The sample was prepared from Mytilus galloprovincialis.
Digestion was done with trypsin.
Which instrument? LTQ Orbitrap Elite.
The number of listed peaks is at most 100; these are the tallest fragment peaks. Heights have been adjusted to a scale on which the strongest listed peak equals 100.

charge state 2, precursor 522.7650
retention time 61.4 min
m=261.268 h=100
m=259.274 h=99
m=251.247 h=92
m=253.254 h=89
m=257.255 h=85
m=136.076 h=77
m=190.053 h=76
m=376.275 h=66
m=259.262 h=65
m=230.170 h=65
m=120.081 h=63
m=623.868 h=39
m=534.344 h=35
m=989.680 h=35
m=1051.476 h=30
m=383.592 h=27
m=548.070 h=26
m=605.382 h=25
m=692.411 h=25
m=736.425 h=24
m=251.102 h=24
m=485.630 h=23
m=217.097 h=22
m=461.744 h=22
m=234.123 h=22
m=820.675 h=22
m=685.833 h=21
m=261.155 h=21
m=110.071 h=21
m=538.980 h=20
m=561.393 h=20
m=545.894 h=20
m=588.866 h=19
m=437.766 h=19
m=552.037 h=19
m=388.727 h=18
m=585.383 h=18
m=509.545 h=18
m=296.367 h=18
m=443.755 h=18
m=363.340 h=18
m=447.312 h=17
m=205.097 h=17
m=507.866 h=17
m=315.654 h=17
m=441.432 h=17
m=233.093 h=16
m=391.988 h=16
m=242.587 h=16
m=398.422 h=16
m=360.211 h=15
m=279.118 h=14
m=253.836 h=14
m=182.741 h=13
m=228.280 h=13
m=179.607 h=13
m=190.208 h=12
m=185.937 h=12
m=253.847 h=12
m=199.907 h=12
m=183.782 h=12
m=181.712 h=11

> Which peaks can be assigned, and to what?
m/z 376.275: y1
m/z 447.312: y2
m/z 534.344: y3
m/z 605.382: y4
m/z 692.411: y5
m/z 190.053: b1
m/z 136.076: Imm-Y
m/z 230.170: cleaved tag

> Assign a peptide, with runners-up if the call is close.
{"[Acetyl]-M[Oxidation]YSASAK[TMT6plex]": "99%"}

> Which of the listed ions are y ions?
y1, y2, y3, y4 and y5.

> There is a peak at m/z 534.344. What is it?
The peak at m/z 534.344 belongs to y3, i.e. the last 3 residues (SAK), charge 1+.